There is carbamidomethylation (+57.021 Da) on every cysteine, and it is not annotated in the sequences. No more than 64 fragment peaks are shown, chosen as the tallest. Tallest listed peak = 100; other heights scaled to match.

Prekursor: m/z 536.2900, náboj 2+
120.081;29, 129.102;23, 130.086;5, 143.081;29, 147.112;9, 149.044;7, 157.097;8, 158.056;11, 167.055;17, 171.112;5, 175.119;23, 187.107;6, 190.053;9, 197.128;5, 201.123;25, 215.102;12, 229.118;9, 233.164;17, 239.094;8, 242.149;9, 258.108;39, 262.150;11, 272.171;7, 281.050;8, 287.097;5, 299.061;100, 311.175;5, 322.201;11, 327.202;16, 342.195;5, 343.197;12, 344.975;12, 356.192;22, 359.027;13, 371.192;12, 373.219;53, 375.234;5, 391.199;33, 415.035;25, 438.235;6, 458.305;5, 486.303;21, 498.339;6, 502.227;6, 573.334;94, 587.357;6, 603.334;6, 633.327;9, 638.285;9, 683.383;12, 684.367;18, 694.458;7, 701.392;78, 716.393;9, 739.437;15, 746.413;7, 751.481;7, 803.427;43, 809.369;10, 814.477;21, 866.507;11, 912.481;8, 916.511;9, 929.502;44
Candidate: [+43.0058]-VDLQSLPTR, 99%
Calculated monoisotopic mass: 1070.5720 Da | Share of listed intensity explained: 47% | Order not fixed by the main ion series: P7-T8
Assigned peaks: y5 (573.33), y6 (701.39), y3 (373.22), y8 (929.50), b2 (258.11), b1 (143.08), internal-SL (201.12), y1 (175.12), y3-NH3 (356.19), y7 (814.48), y4 (486.30), y6-NH3 (684.37), a3 (343.20), y6-H2O (683.38), b3 (371.19), internal-DL (229.12), internal-LQ (242.15), y8-NH3 (912.48), y6-H2O²⁺ (342.20)

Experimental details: Species of origin: Homo sapiens. Sample conditions: run type: fraction series; strain: HEK293; material: cells; dose: 250 µg peptide; fraction: 01. enzyme=trypsin. Fragmented using HCD.